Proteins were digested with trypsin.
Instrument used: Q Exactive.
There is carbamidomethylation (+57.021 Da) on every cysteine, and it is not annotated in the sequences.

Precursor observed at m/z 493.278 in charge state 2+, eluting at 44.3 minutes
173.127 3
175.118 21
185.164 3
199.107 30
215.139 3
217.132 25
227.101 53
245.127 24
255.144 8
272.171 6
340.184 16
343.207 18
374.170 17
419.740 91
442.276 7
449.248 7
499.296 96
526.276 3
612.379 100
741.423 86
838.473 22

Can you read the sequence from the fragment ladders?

A neutral mass of 984.541 Da follows from the precursor at m/z 493.278 with charge 2+.

Reading the y ions from the C-terminus, with water plus a proton (19.018) as the start:
y1 175.118: +156.100 = R
y2 272.171: +97.053 = P
y3 343.207: +71.036 = A
y4 442.276: +99.069 = V
y5 499.296: +57.020 = G
y6 612.379: +113.083 = L/I
y7 741.423: +129.044 = E
y8 838.473: +97.050 = P
Step from the last y ion to MH+: 147.08 = F

b series, N-terminal end first, starting from the mass of a proton (1.007):
b2 245.127: +244.120 = maybe F + P, or L/I + M; order not shown
b3 374.170: +129.043 = E

Match: FPELGVAPR, calculated mass 984.539 Da. Telling L from I takes more than these masses.

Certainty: near certain
Marked peaks: 175.118 -> y1; 199.107 -> int PE-CO; 217.132 -> a2; 227.101 -> int PE; 245.127 -> b2; 255.144 -> y2-NH3; 272.171 -> y2; 340.184 -> int PEL; 343.207 -> y3; 374.170 -> b3; 419.740 -> y8^2; 442.276 -> y4; 499.296 -> y5; 612.379 -> y6; 741.423 -> y7; 838.473 -> y8